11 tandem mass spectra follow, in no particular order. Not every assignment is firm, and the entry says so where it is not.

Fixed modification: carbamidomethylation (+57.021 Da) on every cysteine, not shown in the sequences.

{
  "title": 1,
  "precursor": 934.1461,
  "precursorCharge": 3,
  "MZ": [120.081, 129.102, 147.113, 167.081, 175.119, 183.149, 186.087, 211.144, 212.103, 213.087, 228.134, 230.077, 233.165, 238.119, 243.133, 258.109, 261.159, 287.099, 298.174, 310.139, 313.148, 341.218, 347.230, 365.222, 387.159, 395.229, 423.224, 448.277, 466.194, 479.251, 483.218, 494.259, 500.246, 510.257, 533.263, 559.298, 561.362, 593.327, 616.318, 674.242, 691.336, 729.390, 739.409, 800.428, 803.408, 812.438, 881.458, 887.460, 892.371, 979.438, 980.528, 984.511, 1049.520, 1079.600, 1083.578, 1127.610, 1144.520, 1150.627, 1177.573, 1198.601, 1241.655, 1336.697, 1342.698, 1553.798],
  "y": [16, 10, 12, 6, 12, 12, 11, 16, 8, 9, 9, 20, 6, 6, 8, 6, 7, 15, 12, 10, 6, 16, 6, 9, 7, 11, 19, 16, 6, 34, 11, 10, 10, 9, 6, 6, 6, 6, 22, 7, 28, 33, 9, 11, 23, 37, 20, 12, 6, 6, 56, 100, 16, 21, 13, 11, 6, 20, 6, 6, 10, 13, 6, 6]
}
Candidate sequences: {"LSNNALVLVM(ox)GSKEEDVPSAPVEQTR selected as M+1": "90%"}
Interpreted peaks: 175.119 y1, 483.218 b5-NH3, 500.246 b5, 533.263 y4, 729.390 y6, 800.428 y7, 887.460 y8, 984.511 y9, 1083.578 y10, 1198.601 y11

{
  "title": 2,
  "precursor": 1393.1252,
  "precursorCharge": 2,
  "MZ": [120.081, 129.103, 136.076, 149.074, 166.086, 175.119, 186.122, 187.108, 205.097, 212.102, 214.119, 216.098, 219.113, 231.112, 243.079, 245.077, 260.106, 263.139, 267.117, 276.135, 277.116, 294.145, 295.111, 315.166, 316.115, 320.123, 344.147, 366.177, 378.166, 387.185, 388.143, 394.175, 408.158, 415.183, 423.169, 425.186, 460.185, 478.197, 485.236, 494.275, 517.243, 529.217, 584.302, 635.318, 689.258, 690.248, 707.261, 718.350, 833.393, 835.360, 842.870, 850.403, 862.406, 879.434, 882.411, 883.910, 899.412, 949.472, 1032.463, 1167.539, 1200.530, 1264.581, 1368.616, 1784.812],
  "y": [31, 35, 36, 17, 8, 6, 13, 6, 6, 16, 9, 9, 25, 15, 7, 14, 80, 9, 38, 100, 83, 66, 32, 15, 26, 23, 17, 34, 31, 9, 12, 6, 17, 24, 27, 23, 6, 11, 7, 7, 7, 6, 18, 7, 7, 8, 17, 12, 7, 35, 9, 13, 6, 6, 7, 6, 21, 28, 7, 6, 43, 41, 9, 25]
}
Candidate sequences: {"FGDSANDKPGPNPATTNVAEDVYMQF": "90%"}
Interpreted peaks: 120.081 immonium F, 136.076 immonium Y, 166.086 y1, 205.097 b2, 276.135 y2-H2O, 277.116 y2-NH3, 294.145 y2, 315.166 int(TNV), 316.115 int(AED), 320.123 b3, 344.147 int(EDV), 366.177 int(PGPN), 378.166 int(DVY), 388.143 int(DSAN), 408.158 y3-NH3, 415.183 int(VAED), 423.169 int(YMQ), 425.186 y3, 460.185 b5-H2O, 478.197 b5, 485.236 int(PATTN), 584.302 int(PATTNV), 689.258 b7-H2O, 707.261 b7, 835.360 b8, 842.870 b17(2+), 883.910 b18-NH3(2+), 1200.530 b12, 1368.616 b14

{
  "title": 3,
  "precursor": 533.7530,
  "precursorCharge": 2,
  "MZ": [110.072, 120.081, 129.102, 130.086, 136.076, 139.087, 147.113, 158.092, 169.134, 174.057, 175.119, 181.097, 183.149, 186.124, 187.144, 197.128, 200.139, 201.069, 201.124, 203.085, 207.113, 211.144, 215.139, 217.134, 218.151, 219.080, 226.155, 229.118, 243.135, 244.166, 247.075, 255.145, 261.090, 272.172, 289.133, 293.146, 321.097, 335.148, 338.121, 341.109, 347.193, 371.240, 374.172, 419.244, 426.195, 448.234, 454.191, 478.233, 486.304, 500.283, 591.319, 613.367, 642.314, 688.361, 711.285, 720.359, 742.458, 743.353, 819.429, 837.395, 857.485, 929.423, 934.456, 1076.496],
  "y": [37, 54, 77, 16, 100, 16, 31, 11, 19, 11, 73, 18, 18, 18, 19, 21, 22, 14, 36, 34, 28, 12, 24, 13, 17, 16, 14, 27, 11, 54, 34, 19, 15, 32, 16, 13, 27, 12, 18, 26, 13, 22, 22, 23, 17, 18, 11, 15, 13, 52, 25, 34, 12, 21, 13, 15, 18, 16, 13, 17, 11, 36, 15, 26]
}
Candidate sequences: {"MDVELMEAK selected as M+1": "99%"}
Interpreted peaks: 129.102 y1-H2O, 130.086 y1-NH3, 147.113 y1, 200.139 y2-H2O, 201.124 y2-NH3, 218.151 y2, 219.080 a2, 247.075 b2, 347.193 y3, 478.233 y4, 591.319 y5, 720.359 y6, 819.429 y7, 934.456 y8

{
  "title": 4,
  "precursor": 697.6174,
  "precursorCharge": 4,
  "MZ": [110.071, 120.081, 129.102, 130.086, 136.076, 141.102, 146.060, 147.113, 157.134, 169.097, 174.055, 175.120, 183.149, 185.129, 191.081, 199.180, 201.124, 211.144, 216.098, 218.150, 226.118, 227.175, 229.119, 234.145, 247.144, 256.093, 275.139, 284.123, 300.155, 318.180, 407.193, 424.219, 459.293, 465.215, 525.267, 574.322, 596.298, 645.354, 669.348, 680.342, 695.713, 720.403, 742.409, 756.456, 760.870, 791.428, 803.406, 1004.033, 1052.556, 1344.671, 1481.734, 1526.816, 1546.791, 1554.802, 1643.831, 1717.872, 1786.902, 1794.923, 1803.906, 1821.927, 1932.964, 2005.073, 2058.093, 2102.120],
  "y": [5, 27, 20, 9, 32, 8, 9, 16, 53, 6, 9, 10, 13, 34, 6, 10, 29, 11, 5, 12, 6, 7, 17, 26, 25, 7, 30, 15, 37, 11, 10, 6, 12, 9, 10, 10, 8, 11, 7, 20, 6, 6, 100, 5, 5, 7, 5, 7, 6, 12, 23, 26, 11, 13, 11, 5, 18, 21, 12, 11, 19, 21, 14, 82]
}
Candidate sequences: none found

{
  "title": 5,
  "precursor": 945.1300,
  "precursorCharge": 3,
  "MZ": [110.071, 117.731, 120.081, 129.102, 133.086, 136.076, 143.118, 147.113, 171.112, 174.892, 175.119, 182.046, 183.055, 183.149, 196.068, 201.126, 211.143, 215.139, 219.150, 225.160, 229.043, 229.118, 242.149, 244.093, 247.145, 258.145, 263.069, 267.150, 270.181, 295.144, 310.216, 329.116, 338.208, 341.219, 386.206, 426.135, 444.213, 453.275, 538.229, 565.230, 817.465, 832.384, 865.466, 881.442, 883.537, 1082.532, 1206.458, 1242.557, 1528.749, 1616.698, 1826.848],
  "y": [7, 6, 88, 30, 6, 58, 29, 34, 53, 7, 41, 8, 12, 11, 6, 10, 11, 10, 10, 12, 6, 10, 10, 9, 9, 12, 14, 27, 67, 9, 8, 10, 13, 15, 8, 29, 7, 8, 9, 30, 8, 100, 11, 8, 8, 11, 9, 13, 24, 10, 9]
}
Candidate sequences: {"GLVFFAGDISPIEIMCHLPAVCEEK selected as M+1": "45%", "GIVFFAGDISPIEIMCHLPAVCEEK selected as M+1": "45%"}
Interpreted peaks for the first candidate: 110.071 immonium H, 120.081 immonium F, 129.102 y1-H2O, 143.118 a2, 147.113 y1, 171.112 b2, 183.149 int(PI-CO), 211.143 int(PI), 219.150 int(VF-CO), 229.118 int(DI), 244.093 int(AGD), 247.145 int(VF), 258.145 y2-H2O, 267.150 int(FF-CO), 270.181 b3, 295.144 int(FF), 565.230 y4, 832.384 y7, 1082.532 y9, 1242.557 y10

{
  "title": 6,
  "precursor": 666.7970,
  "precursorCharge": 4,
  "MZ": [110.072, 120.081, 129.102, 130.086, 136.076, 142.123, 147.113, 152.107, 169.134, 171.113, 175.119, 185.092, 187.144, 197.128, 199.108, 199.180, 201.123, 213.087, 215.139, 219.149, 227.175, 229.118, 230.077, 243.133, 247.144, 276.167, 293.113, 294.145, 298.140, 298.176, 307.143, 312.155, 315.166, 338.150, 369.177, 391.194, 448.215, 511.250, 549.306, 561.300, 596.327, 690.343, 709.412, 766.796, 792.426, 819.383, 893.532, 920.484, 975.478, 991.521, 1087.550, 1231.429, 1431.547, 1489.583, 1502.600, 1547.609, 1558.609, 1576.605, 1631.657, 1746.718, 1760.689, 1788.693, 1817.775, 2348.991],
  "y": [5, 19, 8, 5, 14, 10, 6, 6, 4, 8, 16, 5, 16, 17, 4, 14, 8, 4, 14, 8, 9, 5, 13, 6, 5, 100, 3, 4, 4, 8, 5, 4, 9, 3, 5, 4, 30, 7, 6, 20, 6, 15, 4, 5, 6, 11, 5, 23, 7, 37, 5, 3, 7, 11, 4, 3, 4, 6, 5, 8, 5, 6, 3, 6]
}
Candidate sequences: {"LTTPTAEELGYCDSIGVEELGDTR with a calcium ion in place of two protons (+37.947 Da); the site is not settled": "90%"}
Interpreted peaks: 136.076 immonium Y, 171.113 int(LG), 175.119 y1, 187.144 a2, 197.128 b2-H2O, 199.108 int(TP), 201.123 int(SI), 215.139 b2, 229.118 int(VE), 243.133 int(EL), 276.167 y2, 298.176 b3-H2O, 391.194 y3, 448.215 y4, 561.300 y5, 690.343 y6, 819.383 y7, 975.478 y9, 1489.583 b13, 1558.609 b14-H2O, 1576.605 b14, 1746.718 b16, 2348.991 y21

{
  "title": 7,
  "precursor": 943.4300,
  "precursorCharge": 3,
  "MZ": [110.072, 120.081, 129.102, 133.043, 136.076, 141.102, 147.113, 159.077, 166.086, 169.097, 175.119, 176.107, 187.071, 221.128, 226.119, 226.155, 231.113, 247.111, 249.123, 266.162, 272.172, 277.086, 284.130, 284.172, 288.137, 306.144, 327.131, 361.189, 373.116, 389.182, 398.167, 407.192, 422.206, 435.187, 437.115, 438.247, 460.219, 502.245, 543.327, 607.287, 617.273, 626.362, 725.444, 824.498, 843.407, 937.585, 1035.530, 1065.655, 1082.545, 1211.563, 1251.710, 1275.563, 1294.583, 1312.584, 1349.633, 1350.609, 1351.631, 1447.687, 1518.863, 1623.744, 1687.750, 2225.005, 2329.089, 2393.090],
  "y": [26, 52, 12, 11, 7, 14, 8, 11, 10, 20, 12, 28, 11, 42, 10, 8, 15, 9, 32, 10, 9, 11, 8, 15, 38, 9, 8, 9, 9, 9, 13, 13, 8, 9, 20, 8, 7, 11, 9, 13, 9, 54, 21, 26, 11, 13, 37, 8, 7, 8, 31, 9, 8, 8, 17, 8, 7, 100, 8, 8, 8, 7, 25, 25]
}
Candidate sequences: {"FTGEPAGYAFVHFQTDEEAIDAM(ox)HK selected as M+1": "90%"}
Interpreted peaks: 110.072 immonium H, 120.081 immonium F, 129.102 y1-H2O, 136.076 immonium Y, 147.113 y1, 221.128 a2, 226.119 int(PAG), 231.113 b2-H2O, 249.123 b2, 266.162 y2-H2O, 284.172 y2, 288.137 b3-H2O, 306.144 b3, 389.182 int(PAGY), 407.192 a4, 435.187 b4, 438.247 y4-CH4SO, 460.219 int(PAGYA), 502.245 y4, 607.287 int(PAGYAF), 617.273 y5, 1211.563 y11-CH4SO, 1275.563 y11, 1623.744 y14-CH4SO, 1687.750 y14, 2225.005 y19, 2329.089 y21-CH4SO, 2393.090 y21

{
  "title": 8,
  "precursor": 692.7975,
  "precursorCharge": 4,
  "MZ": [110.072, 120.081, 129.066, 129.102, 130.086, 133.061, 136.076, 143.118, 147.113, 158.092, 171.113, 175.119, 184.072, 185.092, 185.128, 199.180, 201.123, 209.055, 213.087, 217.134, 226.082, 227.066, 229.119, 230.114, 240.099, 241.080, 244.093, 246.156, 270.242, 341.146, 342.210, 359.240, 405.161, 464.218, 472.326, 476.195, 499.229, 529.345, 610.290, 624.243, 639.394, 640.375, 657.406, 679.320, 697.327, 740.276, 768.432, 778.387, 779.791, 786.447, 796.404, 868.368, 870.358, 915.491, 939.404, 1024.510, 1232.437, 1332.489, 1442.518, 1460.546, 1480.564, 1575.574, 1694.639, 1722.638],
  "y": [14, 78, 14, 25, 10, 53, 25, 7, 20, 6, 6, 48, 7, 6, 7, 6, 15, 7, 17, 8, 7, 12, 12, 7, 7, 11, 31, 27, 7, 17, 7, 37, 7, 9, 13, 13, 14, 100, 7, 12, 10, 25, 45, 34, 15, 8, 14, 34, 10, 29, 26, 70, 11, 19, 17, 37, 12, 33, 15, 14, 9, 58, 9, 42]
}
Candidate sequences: {"DQPDQPTAEPDVEDFMEEQGLLAR, carrying a calcium ion in place of two protons (+37.947 Da) at an undetermined site": "90%"}
Interpreted peaks: 120.081 immonium F, 143.118 int(GL-CO), 158.092 y1-NH3, 171.113 int(GL), 175.119 y1, 185.092 int(PD-CO), 185.128 int(LA), 201.123 int(VE-CO), 213.087 int(PD), 226.082 b2-H2O, 227.066 b2-NH3, 229.119 int(VE), 244.093 b2, 246.156 y2, 341.146 b3, 342.210 y3-NH3, 359.240 y3, 472.326 y4, 529.345 y5, 640.375 y6-NH3, 657.406 y6, 768.432 y7-H2O, 786.447 y7, 915.491 y8, 1232.437 b11, 1460.546 b13, 1575.574 b14, 1694.639 a15, 1722.638 b15

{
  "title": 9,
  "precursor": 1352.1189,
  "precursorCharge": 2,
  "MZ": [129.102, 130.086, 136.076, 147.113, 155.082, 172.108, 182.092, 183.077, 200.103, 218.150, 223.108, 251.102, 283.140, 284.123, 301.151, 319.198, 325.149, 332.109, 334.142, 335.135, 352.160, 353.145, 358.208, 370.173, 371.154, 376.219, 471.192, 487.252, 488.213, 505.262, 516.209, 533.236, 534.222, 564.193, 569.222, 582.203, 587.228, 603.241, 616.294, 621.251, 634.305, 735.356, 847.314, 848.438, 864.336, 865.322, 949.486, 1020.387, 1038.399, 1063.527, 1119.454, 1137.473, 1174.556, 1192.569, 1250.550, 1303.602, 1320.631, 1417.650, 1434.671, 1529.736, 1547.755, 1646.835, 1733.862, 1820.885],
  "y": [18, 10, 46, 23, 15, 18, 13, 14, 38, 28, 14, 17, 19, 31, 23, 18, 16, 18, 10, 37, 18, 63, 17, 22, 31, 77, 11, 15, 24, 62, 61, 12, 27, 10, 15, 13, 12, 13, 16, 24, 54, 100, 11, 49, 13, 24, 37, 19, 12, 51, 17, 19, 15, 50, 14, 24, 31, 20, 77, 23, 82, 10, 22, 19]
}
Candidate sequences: {"QATSYSDESSVLNQENTLTEEGTAK selected as M+1": "99%"}
Interpreted peaks: 129.102 y1-H2O, 130.086 y1-NH3, 136.076 immonium Y, 147.113 y1, 172.108 a2, 182.092 b2-H2O, 183.077 b2-NH3, 200.103 b2, 218.150 y2, 223.108 int(SY-CO), 251.102 int(SY), 283.140 b3-H2O, 284.123 b3-NH3, 301.151 b3, 319.198 y3, 332.109 int(SDE), 358.208 y4-H2O, 370.173 b4-H2O, 371.154 b4-NH3, 376.219 y4, 487.252 y5-H2O, 505.262 y5, 533.236 b5-H2O, 534.222 b5-NH3, 616.294 y6-H2O, 621.251 b6-NH3, 634.305 y6, 735.356 y7, 848.438 y8, 864.336 b8-H2O, 865.322 b8-NH3, 949.486 y9, 1038.399 b10-H2O, 1063.527 y10, 1137.473 b11-H2O, 1174.556 y11-H2O, 1192.569 y11, 1250.550 b12-H2O, 1303.602 y12-NH3, 1320.631 y12, 1417.650 y13-NH3, 1434.671 y13, 1529.736 y14-H2O, 1547.755 y14, 1646.835 y15, 1733.862 y16, 1820.885 y17

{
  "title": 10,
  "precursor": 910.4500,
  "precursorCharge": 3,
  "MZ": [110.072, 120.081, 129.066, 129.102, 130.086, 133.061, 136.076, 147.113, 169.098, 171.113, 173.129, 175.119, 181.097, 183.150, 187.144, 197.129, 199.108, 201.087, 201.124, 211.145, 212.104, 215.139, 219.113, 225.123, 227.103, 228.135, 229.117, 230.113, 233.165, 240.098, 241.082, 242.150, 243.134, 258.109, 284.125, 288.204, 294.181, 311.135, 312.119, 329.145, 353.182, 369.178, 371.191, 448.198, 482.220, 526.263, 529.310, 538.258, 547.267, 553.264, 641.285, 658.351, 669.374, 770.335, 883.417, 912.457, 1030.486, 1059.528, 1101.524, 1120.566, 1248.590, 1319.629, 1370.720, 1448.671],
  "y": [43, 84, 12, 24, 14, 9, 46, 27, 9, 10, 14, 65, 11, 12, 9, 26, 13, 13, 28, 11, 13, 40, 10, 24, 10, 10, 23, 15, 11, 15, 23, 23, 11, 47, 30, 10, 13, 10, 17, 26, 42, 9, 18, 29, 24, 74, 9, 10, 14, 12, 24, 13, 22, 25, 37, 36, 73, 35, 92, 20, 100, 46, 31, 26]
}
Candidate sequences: {"YFHVPIGNM(ox)PADPTLFGADLFYAR selected as M+1": "45%", "YFHVPLGNM(ox)PADPTLFGADLFYAR selected as M+1": "45%"}
Interpreted peaks for the first candidate: 110.072 immonium H, 120.081 immonium F, 136.076 immonium Y, 175.119 y1, 284.125 int(PAD), 311.135 b2, 448.198 b3, 538.258 b9(2+), 547.267 b4, 669.374 y5, 912.457 y8, 1030.486 b19(2+), 1059.528 y9, 1370.720 y12

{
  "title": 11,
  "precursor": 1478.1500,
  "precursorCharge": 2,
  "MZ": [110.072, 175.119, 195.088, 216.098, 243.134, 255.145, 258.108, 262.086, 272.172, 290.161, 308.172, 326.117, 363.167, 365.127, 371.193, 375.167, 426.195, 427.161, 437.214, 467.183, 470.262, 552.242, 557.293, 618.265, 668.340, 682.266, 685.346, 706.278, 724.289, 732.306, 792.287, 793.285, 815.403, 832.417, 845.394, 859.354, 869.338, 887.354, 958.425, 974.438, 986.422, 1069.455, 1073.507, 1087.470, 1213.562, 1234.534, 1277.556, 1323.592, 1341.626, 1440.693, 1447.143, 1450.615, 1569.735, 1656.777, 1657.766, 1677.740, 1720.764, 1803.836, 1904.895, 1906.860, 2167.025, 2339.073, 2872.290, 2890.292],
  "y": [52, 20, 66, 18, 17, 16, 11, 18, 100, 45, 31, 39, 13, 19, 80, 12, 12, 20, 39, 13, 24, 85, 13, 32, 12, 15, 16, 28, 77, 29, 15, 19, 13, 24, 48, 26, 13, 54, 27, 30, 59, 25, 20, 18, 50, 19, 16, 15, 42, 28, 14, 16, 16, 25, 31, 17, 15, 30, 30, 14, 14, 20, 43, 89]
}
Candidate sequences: {"HGLEDGDYVTFSEVQGM(ox)VELNGCEPR selected as M+1": "99%"}
Interpreted peaks: 110.072 immonium H, 175.119 y1, 195.088 b2, 243.134 int(LE), 255.145 y2-NH3, 272.172 y2, 290.161 b3-H2O, 308.172 b3, 437.214 b4, 552.242 b5, 618.265 y5, 706.278 b7-H2O, 724.289 b7, 732.306 y6, 845.394 y7, 859.354 a8, 869.338 b8-H2O, 887.354 b8, 958.425 a9, 974.438 y8, 986.422 b9, 1069.455 b10-H2O, 1073.507 y9, 1087.470 b10, 1213.562 y11-CH4SO, 1234.534 b11, 1277.556 y11, 1341.626 y12-CH4SO, 1440.693 y13-CH4SO, 1450.615 b13, 1569.735 y14-CH4SO, 1677.740 b15, 1720.764 y15, 1803.836 y16-CH4SO, 2167.025 y19-CH4SO, 2339.073 y21-CH4SO

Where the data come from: Species in the dataset: Spodoptera frugiperda and Trichoplusia ni. Digested with trypsin. Processing: isotope clusters collapsed and converted to charge 1; other peaks left as measured.